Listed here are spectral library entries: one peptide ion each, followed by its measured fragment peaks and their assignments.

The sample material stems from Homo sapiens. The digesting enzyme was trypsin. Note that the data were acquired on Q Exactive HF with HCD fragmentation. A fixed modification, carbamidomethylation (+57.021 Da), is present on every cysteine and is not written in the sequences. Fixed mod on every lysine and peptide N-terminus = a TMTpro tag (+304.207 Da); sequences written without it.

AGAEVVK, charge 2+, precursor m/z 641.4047
m/z=101.071 | I=9
m/z=110.072 | I=72
m/z=114.092 | I=7
m/z=115.088 | I=5
m/z=119.102 | I=5
m/z=120.081 | I=8
m/z=136.076 | I=13
m/z=141.102 | I=4
m/z=156.077 | I=38
m/z=173.150 | I=9
m/z=175.119 | I=13
m/z=179.170 | I=10
m/z=227.114 | I=6
m/z=230.171 | I=47
m/z=232.178 | I=5
m/z=233.181 | I=39
m/z=235.120 | I=5
m/z=248.194 | I=6
m/z=253.130 | I=6
m/z=281.125 | I=7
m/z=303.271 | I=5
m/z=305.215 | I=57 | annotation=whole tag
m/z=323.226 | I=17
m/z=348.257 | I=12 | annotation=a1
m/z=352.163 | I=6
m/z=376.252 | I=38 | annotation=b1
m/z=388.288 | I=21
m/z=399.234 | I=11
m/z=420.242 | I=6
m/z=433.274 | I=12 | annotation=b2
m/z=442.275 | I=10
m/z=451.321 | I=100 | annotation=y1
m/z=461.307 | I=7
m/z=504.311 | I=18 | annotation=b3
m/z=522.360 | I=7
m/z=540.340 | I=5
m/z=550.390 | I=33 | annotation=y2
m/z=582.362 | I=10
m/z=588.380 | I=4
m/z=605.361 | I=7 | annotation=a4
m/z=633.353 | I=49 | annotation=b4
m/z=649.460 | I=16 | annotation=y3
m/z=675.432 | I=6
m/z=704.429 | I=7 | annotation=a5
m/z=732.423 | I=48 | annotation=b5
m/z=747.472 | I=6
m/z=778.503 | I=11 | annotation=y4
m/z=797.461 | I=5
m/z=823.479 | I=5
m/z=831.492 | I=36 | annotation=b6
m/z=844.522 | I=17
m/z=849.529 | I=6
m/z=884.502 | I=4
m/z=906.561 | I=20 | annotation=y6
m/z=919.536 | I=4
m/z=977.595 | I=12
m/z=1049.631 | I=7
m/z=1052.644 | I=7
m/z=1109.676 | I=7
m/z=1120.669 | I=51
m/z=1121.669 | I=71
m/z=1125.677 | I=5
m/z=1126.688 | I=54
m/z=1127.687 | I=86
Confidence: confident, 99%

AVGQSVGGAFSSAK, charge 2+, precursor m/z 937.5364
m/z=173.150 | I=4
m/z=179.170 | I=6
m/z=230.170 | I=26
m/z=232.177 | I=8
m/z=233.180 | I=27
m/z=305.215 | I=30 | annotation=whole tag
m/z=348.257 | I=26 | annotation=a1
m/z=354.178 | I=4
m/z=375.248 | I=5
m/z=376.252 | I=100 | annotation=b1
m/z=388.288 | I=9
m/z=447.325 | I=12 | annotation=a2
m/z=450.318 | I=4
m/z=451.320 | I=62 | annotation=y1
m/z=475.320 | I=57 | annotation=b2
m/z=522.358 | I=27 | annotation=y2
m/z=532.342 | I=24 | annotation=b3
m/z=549.369 | I=8
m/z=609.389 | I=28 | annotation=y3
m/z=632.406 | I=11 | annotation=a4
m/z=660.400 | I=44 | annotation=b4
m/z=696.422 | I=41 | annotation=y4
m/z=719.439 | I=8 | annotation=a5
m/z=729.421 | I=13 | annotation=b5-H2O
m/z=747.433 | I=44 | annotation=b5
m/z=818.507 | I=10 | annotation=a6
m/z=828.491 | I=15 | annotation=b6-H2O
m/z=843.491 | I=32 | annotation=y5
m/z=846.502 | I=27 | annotation=b6
m/z=868.435 | I=5
m/z=873.450 | I=3
m/z=903.524 | I=15 | annotation=b7
m/z=906.536 | I=4
m/z=914.529 | I=11 | annotation=y6
m/z=928.530 | I=5 | annotation=p-H2O^2+
m/z=960.545 | I=18 | annotation=b8
m/z=971.550 | I=17 | annotation=y7
m/z=1003.589 | I=5 | annotation=a9
m/z=1010.554 | I=3 | annotation=y8-H2O
m/z=1028.571 | I=59 | annotation=y8
m/z=1031.583 | I=25 | annotation=b9
m/z=1127.637 | I=16 | annotation=y9
m/z=1150.666 | I=4
m/z=1178.651 | I=16 | annotation=b10
m/z=1214.673 | I=18 | annotation=y10
m/z=1247.667 | I=3 | annotation=b11-H2O
m/z=1265.684 | I=7 | annotation=b11
m/z=1334.702 | I=5 | annotation=b12-H2O
m/z=1342.724 | I=4 | annotation=y11
m/z=1343.705 | I=3
m/z=1352.720 | I=4 | annotation=b12
m/z=1399.750 | I=22 | annotation=y12
m/z=1423.751 | I=5 | annotation=b13
m/z=1498.823 | I=11 | annotation=y13
m/z=1569.860 | I=5
m/z=1641.896 | I=5
m/z=1644.897 | I=4
m/z=1695.913 | I=7
m/z=1700.914 | I=3
m/z=1701.935 | I=4
m/z=1712.928 | I=30
m/z=1713.930 | I=47
m/z=1717.940 | I=5
m/z=1718.948 | I=25
Confidence: confident, 99%